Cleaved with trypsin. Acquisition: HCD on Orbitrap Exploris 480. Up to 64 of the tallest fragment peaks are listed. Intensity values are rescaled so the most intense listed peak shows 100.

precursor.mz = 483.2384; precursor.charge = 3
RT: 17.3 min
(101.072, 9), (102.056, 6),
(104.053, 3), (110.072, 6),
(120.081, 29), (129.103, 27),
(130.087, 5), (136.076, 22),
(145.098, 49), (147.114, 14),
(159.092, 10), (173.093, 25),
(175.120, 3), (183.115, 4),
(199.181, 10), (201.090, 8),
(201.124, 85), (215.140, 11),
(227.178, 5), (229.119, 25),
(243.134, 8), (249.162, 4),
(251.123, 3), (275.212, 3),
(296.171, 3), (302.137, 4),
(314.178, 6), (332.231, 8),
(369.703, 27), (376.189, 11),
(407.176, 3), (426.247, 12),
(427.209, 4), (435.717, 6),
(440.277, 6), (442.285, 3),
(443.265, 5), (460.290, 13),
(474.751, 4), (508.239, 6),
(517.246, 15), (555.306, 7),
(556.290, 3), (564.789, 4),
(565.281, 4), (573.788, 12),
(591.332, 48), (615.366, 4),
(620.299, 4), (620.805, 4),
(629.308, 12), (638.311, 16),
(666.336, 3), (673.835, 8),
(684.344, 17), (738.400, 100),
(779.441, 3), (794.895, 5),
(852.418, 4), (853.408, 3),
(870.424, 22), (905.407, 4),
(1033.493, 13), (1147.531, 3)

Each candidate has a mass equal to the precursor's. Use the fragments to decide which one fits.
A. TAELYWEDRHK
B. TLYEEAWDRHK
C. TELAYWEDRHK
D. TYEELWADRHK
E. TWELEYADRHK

Option A: TAELYWEDRHK.

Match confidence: very strong, 99%
Ion assignments: {"a2": 145.10, "y1-H2O": 129.10, "b2": 173.09, "Imm-Y": 136.08, "y6": 870.42, "y5": 684.34, "y9(2+)": 638.31, "y7(2+)": 517.25, "y1": 147.11, "y7": 1033.49, "y8(2+)": 573.79, "y9-H2O(2+)": 629.31, "Imm-W": 159.09, "y10(2+)": 673.84, "y4": 555.31, "y3": 440.28, "y7-H2O(2+)": 508.24, "y6(2+)": 435.72, "Imm-H": 110.07, "Imm-E": 102.06, "y1-NH3": 130.09, "y6-NH3(2+)": 427.21, "y8-NH3(2+)": 565.28, "y8-H2O(2+)": 564.79, "b3": 302.14, "y6-H2O": 852.42, "y5-H2O": 666.34, "b9-NH3": 1147.53, "y6-NH3": 853.41}
Likely interfering peptide: DLFMQGKK, 2+, precursor 483.76. Ions: b2 229.12, y2 275.21, y3 332.23, b3 376.19, y4 460.29, y5 591.33, y6 738.40